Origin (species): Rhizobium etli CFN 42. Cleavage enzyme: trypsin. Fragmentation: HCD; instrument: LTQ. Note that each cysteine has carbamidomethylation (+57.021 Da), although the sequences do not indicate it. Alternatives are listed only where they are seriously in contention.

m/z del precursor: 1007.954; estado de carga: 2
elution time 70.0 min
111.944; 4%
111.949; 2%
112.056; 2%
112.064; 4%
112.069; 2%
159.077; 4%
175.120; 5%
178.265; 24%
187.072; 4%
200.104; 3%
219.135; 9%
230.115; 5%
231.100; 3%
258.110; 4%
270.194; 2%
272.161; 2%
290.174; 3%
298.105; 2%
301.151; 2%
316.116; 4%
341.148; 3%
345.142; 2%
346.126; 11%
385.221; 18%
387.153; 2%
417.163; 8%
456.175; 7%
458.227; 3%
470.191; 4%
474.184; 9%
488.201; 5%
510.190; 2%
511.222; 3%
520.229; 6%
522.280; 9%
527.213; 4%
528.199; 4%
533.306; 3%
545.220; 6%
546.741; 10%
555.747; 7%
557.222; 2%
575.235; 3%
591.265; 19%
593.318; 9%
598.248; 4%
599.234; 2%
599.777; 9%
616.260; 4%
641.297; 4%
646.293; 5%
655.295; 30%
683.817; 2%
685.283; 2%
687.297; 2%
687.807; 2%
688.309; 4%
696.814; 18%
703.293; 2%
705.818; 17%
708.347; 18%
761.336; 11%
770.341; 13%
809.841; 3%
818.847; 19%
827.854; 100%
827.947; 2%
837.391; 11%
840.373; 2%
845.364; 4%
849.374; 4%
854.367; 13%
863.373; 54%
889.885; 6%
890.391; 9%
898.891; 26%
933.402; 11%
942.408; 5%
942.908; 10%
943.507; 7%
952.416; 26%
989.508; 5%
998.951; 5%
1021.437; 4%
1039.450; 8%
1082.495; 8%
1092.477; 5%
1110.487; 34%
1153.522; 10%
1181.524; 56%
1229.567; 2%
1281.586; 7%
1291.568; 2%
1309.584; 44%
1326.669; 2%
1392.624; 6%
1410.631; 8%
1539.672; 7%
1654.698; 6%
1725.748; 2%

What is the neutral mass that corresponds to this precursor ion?
Result 2013.893 Da; calc: (m/z − 1.00728) × 2.

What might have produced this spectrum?
RLDHADEDSAAQTEDAASL
P(correct): 99%

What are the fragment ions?
219.135 is y2, 290.174 is y3, 270.194 is b2, 385.221 is b3, 522.280 is b4, 593.318 is b5, 708.347 is b6, 837.391 is b7, 952.416 is b8, 1039.450 is b9, 520.229 is b9^2, 1110.487 is b10, 555.747 is b10^2, 1181.524 is b11, 591.265 is b11^2, 1309.584 is b12, 655.295 is b12^2, 1410.631 is b13, 705.818 is b13^2, 1539.672 is b14, 770.341 is b14^2, 1654.698 is b15, 827.854 is b15^2, 1725.748 is b16, 863.373 is b16^2, 898.891 is b17^2, 942.408 is b18^2, 272.161 is y3-H2O, 458.227 is y5-H2O, 1021.437 is b9-H2O, 511.222 is b9-H2O^2, 1092.477 is b10-H2O, 546.741 is b10-H2O^2, 1291.568 is b12-H2O, 646.293 is b12-H2O^2, 1392.624 is b13-H2O, 696.814 is b13-H2O^2, 761.336 is b14-H2O^2, 818.847 is b15-H2O^2, 854.367 is b16-H2O^2, 889.885 is b17-H2O^2, 933.402 is b18-H2O^2, 1082.495 is a10, 1153.522 is a11, 1281.586 is a12, 998.951 is precursor-H2O^2, 159.077 is internal SA, 187.072 is internal AD, 200.104 is internal AQ, 230.115 is internal QT, 231.100 is internal TE, 258.110 is internal DAA, 298.105 is internal ADE-H2O, 301.151 is internal AQT, 316.116 is internal ADE, 345.142 is internal DSAA, 346.126 is internal TED, 387.153 is internal EDAA, 417.163 is internal TEDA, 474.184 is internal QTED, 890.391 is b17-H2O^2 M+1, 942.908 is b18^2 M+1

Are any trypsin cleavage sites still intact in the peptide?
Missed after R1; count 1.